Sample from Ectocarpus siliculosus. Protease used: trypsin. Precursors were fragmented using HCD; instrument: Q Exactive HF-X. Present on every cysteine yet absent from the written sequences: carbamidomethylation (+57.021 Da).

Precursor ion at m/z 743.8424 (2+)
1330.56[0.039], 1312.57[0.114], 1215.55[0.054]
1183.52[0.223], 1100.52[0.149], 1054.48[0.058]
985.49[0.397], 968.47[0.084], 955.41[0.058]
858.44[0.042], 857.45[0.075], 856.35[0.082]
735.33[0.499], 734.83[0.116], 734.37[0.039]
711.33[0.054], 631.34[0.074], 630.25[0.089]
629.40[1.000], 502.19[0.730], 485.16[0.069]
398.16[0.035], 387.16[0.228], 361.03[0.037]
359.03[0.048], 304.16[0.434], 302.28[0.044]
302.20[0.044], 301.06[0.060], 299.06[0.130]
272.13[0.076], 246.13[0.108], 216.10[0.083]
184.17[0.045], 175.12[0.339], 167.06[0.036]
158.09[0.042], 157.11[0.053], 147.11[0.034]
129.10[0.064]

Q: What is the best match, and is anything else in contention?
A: {"RDDDQPEVVEER": "99%"}

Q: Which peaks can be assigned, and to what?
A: 502.19 [b4], 735.33 [precursor-NH3++], 304.16 [y2], 985.49 [y8], 175.12 [y1], 387.16 [b3], 1183.52 [b10], 1100.52 [y9], 734.83 [precursor-H2O++], 1312.57 [b11], 630.25 [b5], 968.47 [y8-NH3], 856.35 [b7], 272.13 [b2], 631.34 [y5], 485.16 [b4-NH3], 1054.48 [b9], 955.41 [b8], 1215.55 [y10], 157.11 [y1-H2O], 158.09 [y1-NH3]

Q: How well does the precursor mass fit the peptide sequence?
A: The calculated m/z comes out at 743.8421, for an error of +0.5 ppm.

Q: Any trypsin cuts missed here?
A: Missed cleavage count: 1; located after R1.

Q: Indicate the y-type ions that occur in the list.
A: y1, y2, y5, y8, y9 and y10.